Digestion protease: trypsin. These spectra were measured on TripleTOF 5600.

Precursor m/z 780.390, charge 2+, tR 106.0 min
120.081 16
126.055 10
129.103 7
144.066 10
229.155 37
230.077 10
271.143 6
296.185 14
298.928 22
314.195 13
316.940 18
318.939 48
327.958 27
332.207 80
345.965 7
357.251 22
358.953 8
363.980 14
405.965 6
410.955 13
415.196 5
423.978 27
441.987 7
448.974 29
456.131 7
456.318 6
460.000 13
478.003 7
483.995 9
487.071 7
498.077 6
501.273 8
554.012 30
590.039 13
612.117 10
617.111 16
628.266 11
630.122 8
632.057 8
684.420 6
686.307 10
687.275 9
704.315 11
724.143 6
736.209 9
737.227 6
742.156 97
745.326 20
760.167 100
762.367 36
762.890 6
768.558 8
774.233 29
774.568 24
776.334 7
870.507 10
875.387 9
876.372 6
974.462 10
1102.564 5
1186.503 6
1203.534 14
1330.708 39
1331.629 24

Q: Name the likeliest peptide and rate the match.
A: {"NDPDFTWEVVKPL": 0.99}

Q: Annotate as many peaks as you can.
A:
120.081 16 imm. F
126.055 10 ?
129.103 7 ?
144.066 10 ?
229.155 37 y2
230.077 10 b2
271.143 6 ?
296.185 14 ?
298.928 22 ?
314.195 13 ?
316.940 18 ?
318.939 48 ?
327.958 27 ?
332.207 80 ?
345.965 7 ?
357.251 22 y3
358.953 8 ?
363.980 14 ?
405.965 6 ?
410.955 13 ?
415.196 5 ?
423.978 27 ?
441.987 7 ?
448.974 29 ?
456.131 7 ?
456.318 6 y4
460.000 13 ?
478.003 7 ?
483.995 9 ?
487.071 7 ?
498.077 6 ?
501.273 8 ?
554.012 30 ?
590.039 13 ?
612.117 10 ?
617.111 16 ?
628.266 11 ?
630.122 8 ?
632.057 8 ?
684.420 6 y6
686.307 10 ?
687.275 9 ?
704.315 11 ?
724.143 6 ?
736.209 9 ?
737.227 6 ?
742.156 97 ?
745.326 20 ?
760.167 100 ?
762.367 36 ?
762.890 6 ?
768.558 8 ?
774.233 29 ?
774.568 24 ?
776.334 7 ?
870.507 10 y7
875.387 9 ?
876.372 6 ?
974.462 10 ?
1102.564 5 ?
1186.503 6 b10-NH3
1203.534 14 b10
1330.708 39 y11
1331.629 24 b11